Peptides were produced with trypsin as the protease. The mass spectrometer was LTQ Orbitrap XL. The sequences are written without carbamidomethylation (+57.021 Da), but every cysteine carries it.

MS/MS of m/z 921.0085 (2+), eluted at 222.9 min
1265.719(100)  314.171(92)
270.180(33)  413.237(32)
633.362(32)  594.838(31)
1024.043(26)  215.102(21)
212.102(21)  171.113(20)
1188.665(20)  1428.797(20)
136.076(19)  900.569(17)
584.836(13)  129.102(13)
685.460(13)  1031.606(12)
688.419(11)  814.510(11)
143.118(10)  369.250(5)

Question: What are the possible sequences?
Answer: DVVVYPHMVIPLFVGR
Match probability: 99%

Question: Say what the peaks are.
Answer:
- 136.076: imm Y
- 215.102: b2
- 314.171: b3
- 413.237: b4
- 584.836: y10²⁺
- 633.362: y11²⁺
- 688.419: y6
- 900.569: y8
- 1031.606: y9
- 1265.719: y11

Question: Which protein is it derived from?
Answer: Lon protease (lon-II, Q88KI8), residues 14 to 29.

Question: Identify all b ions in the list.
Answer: b2, b3 and b4.

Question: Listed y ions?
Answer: y6, y8, y9, y10 and y11.